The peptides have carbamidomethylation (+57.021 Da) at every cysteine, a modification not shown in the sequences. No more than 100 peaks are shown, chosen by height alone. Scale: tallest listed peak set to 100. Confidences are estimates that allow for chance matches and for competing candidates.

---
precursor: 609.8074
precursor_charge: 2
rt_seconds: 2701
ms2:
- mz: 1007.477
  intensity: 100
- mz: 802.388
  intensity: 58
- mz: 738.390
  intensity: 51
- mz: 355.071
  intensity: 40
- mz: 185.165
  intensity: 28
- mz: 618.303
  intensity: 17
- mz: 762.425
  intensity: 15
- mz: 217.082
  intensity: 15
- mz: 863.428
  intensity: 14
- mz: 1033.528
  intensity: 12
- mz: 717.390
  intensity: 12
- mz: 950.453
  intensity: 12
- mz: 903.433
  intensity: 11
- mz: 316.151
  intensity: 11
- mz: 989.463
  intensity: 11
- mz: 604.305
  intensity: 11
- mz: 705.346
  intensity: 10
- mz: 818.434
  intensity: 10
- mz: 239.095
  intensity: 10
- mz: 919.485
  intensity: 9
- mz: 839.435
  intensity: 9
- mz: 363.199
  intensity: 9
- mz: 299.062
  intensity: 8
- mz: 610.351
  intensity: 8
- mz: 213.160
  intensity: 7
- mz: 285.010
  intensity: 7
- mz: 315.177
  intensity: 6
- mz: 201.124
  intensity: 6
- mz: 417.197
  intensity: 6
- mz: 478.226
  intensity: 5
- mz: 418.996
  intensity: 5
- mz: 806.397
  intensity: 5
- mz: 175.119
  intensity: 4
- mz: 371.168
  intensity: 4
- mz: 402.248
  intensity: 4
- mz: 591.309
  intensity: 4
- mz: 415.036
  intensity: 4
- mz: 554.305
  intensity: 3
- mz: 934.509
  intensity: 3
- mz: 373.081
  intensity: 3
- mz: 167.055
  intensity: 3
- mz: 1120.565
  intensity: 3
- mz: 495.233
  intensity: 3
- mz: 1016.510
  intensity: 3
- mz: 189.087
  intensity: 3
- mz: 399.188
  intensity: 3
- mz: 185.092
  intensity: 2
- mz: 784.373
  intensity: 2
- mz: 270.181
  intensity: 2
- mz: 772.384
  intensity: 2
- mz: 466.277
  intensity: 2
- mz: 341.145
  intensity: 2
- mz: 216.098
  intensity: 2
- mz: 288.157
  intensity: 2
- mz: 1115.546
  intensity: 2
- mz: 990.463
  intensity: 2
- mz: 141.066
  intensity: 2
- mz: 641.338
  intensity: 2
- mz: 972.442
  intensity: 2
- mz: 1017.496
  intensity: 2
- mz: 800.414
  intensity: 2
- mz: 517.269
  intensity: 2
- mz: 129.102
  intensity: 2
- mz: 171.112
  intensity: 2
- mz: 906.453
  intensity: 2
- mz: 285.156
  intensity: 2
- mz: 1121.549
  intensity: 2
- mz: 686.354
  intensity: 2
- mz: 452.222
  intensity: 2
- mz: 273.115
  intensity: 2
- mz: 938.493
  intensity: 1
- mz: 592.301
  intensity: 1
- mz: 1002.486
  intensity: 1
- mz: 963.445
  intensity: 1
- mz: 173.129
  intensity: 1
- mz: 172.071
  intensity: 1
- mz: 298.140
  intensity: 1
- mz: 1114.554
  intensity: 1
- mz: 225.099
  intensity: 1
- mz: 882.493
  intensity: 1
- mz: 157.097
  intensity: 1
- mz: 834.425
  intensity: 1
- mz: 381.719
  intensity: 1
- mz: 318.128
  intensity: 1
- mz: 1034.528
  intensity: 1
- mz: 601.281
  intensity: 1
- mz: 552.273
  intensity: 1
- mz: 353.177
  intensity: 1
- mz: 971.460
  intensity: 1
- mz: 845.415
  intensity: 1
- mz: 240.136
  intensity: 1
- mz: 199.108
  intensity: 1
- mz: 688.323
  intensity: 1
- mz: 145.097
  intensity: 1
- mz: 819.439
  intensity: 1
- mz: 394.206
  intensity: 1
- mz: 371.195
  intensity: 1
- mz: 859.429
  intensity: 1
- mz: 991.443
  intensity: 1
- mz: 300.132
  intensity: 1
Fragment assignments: 175.119 y_1 +R, 402.248 y_3 +IN, 517.269 y_4 +D, 604.305 y_5 +S, 717.390 y_6 +L, 818.434 y_7 +T, 919.485 y_8 +T, 1033.528 y_9 +N, 300.132 b_3 +NAN, 1016.510 y_9-NH3, 819.439 y_7 13C, 1034.528 y_9 13C
Plausible peptides:
1. NANTTLSDINR [0.90]
PTMs: none
Precursor mass error: +0.2 ppm
Explained intensity: 11%
Cleavages seen: 8 of 10
From protein: Tyrosinase copper-binding domain-containing protein (g.24547, A0A1B6ERM2)
Residues the ladder does not order: N1-A2, I9-N10
Apparently also in the isolation window: VIGSGTNLDTSR (2+), giving 213.160 b_2, 270.181 b_3, 363.199 y_3, 478.226 y_4, 591.309 y_5, 806.397 y_7, 863.428 y_8, 950.453 y_9, 1007.477 y_10, 1120.565 y_11

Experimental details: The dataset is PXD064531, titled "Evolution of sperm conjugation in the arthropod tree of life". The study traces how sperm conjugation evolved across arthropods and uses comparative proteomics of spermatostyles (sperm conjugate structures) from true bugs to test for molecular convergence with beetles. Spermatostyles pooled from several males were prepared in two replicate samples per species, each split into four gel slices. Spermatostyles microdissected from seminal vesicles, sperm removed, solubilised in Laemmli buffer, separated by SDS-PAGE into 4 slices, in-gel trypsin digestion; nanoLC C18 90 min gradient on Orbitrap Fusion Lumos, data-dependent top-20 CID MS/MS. The enzyme used for digestion was trypsin. MS instrument: Orbitrap Fusion Lumos.